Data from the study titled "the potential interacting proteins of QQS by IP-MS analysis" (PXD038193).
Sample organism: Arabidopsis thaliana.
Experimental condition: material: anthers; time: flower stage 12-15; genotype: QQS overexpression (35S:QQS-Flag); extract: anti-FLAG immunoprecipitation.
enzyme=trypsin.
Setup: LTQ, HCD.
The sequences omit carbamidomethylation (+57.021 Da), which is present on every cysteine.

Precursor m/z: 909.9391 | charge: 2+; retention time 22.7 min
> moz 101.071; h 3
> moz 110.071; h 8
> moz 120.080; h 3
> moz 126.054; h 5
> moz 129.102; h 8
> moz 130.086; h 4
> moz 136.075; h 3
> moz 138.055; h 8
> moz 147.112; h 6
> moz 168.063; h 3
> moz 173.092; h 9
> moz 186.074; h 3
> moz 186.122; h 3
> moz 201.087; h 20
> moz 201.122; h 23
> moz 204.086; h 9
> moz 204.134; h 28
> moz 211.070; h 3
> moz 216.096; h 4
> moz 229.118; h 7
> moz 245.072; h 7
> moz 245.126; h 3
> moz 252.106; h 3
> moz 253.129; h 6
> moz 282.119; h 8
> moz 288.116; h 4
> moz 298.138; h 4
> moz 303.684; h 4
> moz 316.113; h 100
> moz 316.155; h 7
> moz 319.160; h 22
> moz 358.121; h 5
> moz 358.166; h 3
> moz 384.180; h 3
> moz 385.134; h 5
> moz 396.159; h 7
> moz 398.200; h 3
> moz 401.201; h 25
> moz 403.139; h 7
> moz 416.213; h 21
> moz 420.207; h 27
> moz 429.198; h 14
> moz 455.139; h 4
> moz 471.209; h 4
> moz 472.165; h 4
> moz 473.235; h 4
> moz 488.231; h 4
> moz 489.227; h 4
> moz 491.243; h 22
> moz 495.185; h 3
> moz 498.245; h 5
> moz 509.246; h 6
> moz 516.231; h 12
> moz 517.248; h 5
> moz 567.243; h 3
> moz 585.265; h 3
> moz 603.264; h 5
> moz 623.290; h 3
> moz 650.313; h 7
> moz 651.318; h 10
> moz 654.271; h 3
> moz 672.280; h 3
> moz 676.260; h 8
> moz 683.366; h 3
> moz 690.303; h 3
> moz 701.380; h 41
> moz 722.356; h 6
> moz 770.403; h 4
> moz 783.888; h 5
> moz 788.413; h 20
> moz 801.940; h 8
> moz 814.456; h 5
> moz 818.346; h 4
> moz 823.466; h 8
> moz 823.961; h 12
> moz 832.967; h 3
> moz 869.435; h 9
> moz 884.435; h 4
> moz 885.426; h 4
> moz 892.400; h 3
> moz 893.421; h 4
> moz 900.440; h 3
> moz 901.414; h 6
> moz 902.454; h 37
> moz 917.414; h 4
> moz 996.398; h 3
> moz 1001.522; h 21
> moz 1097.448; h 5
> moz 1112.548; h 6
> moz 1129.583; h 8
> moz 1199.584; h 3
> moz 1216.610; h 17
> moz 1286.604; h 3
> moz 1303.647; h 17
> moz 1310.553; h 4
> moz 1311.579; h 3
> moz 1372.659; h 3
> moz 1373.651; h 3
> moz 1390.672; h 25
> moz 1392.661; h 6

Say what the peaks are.
y1 at 147.11, y2 at 204.13, y3 at 319.16, y4 at 420.21, y5 at 491.24, y7 at 701.38, y8 at 788.41, y9 at 902.45, y10 at 1001.52, y11 at 1129.58, y12 at 1216.61, y13 at 1303.65, y14 at 1390.67, b2 at 201.09, b3 at 316.11, b4 at 429.20, b5 at 516.23, b6 at 603.26, b8 at 818.35, b9 at 917.41, y1-H2O at 129.10, y1-NH3 at 130.09, y2-H2O at 186.12, y5-H2O at 473.24, y7-H2O at 683.37, y8-H2O at 770.40, y9-H2O at 884.44, y9-NH3 at 885.43, y11-NH3 at 1112.55, y12-NH3 at 1199.58, y13-NH3 at 1286.60, y14-H2O at 1372.66, y14-NH3 at 1373.65, b7-H2O at 672.28, a2 at 173.09, a3 at 288.12, a4 at 401.20, a5 at 488.23, precursor-NH3^2 at 901.41, internal-IS at 201.12, internal-SQ at 216.10, internal-DI at 229.12, internal-VNSP at 398.20, immonium Q at 101.07

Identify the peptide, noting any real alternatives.
AEDISSSQVNSPLATDGK, 99%

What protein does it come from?
F18O14.25 (Q9LN45), residues 93 to 110 (not unique: other genes encoding it, 1).

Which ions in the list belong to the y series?
y1, y2, y3, y4, y5, y7, y8, y9, y10, y11, y12, y13 and y14.

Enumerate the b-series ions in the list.
b2, b3, b4, b5, b6, b8 and b9.